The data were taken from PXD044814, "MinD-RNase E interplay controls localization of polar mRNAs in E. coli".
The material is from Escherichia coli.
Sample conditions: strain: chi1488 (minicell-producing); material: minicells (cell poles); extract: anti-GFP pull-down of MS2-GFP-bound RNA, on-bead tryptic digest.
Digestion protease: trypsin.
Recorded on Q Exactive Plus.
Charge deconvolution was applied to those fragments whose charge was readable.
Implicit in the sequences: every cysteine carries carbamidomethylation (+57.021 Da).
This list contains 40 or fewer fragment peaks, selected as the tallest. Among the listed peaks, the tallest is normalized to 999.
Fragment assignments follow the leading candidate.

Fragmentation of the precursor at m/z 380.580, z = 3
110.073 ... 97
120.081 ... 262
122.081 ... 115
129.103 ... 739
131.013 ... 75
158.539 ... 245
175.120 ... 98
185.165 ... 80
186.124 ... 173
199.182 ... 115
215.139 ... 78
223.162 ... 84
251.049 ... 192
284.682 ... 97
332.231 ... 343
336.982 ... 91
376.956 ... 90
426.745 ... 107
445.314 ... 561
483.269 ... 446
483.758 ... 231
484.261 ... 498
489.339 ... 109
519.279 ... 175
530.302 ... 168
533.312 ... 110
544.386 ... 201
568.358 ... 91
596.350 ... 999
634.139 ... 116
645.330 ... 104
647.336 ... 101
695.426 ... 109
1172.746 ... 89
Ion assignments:
mz,ion
596.350,b6
129.103,y1-H2O
445.314,y4
483.269,b5
332.231,y3
544.386,y5
695.426,b7
568.358,a6
223.162,y4 2+
Possible identities:
1. TARPGIVIGKK - good, 90%
Calculated mass: 1138.7186 Da
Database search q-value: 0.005
Stretches of unproven order: T1-G5, G9-K11